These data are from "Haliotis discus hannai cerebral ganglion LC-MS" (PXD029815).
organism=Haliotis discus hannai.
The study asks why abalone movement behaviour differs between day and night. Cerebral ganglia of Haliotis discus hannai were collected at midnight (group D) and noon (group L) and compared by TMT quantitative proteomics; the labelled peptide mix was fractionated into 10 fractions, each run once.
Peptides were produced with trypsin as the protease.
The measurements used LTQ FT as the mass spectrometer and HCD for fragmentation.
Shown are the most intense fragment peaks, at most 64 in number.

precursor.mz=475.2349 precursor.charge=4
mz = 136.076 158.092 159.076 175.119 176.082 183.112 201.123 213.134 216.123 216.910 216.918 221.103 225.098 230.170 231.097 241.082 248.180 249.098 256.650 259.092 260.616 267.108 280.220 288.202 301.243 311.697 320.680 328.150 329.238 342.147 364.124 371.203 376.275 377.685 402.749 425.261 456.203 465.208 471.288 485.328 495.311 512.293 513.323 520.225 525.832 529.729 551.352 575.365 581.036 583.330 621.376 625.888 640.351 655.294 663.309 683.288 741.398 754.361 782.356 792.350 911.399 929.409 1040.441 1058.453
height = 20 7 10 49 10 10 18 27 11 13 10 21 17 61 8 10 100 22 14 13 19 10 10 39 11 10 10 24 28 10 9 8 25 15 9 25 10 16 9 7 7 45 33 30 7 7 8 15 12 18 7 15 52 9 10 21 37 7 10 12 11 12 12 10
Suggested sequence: EHDRYVEEVTGASHIR
Posterior probability: 0.99
Backbone bonds with an ion: 10 of 15
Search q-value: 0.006
From protein: Hemocyanin type 1 (A0A7R6RYX0)
Precursor neutral mass: 1896.910 Da
Order not fixed by the main ion series: E1-H2, D3-E7
Matched peaks: 136.076 = imm(Y), 158.092 = y1-NH3+, 159.076 = int. TG, 175.119 = y1+, 183.112 = int. VT-H2O, 201.123 = int. VT, 213.134 = y3++, 225.098 = int. SH, 231.097 = int. EE-CO, 241.082 = int. EE-H2O, 249.098 = b2-H2O+, 256.650 = y4++, 259.092 = int. EE, 260.616 = b4-H2O++, 267.108 = b2+, 288.202 = y2+, 320.680 = y6++, 342.147 = b5-H2O++, 364.124 = b3-H2O+, 371.203 = y7++, 425.261 = y3+, 456.203 = b7-H2O++, 465.208 = b7++, 512.293 = y4+, 520.225 = b4-H2O+, 529.729 = b8++, 583.330 = y5+, 640.351 = y6+, 683.288 = b5-H2O+, 741.398 = y7+, 782.356 = b6-H2O+, 911.399 = b7-H2O+, 929.409 = b7+, 1040.441 = b8-H2O+, 1058.453 = b8+